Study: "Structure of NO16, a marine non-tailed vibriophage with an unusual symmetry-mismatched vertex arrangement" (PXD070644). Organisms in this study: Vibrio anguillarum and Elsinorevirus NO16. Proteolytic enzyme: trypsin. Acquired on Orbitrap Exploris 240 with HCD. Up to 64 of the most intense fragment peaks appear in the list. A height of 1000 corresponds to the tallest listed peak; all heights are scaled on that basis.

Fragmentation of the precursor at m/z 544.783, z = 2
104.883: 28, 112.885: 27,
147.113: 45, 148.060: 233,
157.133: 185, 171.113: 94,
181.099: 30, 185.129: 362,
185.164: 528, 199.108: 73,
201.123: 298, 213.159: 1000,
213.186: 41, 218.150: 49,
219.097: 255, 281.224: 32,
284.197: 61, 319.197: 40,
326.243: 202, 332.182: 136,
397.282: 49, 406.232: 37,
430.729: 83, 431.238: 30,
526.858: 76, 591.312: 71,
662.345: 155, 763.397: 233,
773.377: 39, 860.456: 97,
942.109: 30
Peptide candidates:
  DLPTAGQSTAK	99%
Elemental formula: C45H77N13O18; Calculated mass: 1087.5510 Da; Cleavages seen: 8 of 10; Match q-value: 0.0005; Species: Vibrio anguillarum; Stretches of unproven order: D1-L2, G6-Q7
Ion assignments: y1 at 147.11 | a2 at 201.12 | y2 at 218.15 | y3 at 319.20 | y4 at 406.23 | y9 2+ at 430.73 | y6 at 591.31 | y7 at 662.35 | y8 at 763.40 | y9 at 860.46